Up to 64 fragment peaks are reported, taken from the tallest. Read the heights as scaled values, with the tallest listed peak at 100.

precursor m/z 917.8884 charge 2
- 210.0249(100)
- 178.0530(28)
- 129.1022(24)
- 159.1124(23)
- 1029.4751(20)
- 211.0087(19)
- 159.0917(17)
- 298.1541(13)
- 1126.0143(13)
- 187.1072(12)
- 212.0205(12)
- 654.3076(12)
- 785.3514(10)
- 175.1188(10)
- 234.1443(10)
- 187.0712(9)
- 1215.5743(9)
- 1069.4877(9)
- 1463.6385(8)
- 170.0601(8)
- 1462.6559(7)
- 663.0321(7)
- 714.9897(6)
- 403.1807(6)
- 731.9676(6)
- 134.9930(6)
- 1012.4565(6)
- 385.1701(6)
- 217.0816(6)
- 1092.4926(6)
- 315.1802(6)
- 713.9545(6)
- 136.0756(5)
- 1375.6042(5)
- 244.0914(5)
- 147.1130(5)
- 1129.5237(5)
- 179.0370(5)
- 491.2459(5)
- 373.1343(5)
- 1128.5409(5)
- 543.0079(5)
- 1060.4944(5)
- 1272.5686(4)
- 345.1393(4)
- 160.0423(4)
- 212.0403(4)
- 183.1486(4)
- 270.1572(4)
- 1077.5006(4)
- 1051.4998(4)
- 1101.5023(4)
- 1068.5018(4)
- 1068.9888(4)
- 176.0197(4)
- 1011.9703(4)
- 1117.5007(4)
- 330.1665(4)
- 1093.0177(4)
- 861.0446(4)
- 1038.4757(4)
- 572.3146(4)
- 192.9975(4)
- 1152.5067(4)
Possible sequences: {"ADGESC[+57.0215]SVLMMYQESK": "almost certain, 99%"}
Mods: carbamidomethylation on C6
Chemical formula: C74H119N19O29S3
Precursor error: +2.1 ppm
Share of listed intensity explained: 24%
Backbone bonds with an ion: 12 of 15
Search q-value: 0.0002
Protein: Antithrombin-III (SERPINC1, P41361)
Neutral mass: 1833.762 Da
Order not fixed by the main ion series: A1-D2, L9-M10, Q13-E14
Assignments: 129.1022 is y1-18; 1029.4751 is y8; 654.3076 is y5; 785.3514 is y6; 234.1443 is y2; 187.0712 is b2; 1215.5743 is y10; 1012.4565 is y8-17; 136.0756 is Imm-Y; 1375.6042 is y11; 244.0914 is b3; 147.1130 is y1; 491.2459 is y4; 373.1343 is b4; 1128.5409 is y9; 345.1393 is a4

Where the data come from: Organisms in this study: Homo sapiens and Mus musculus. The protease here was trypsin. Instrument for these spectra: Q Exactive.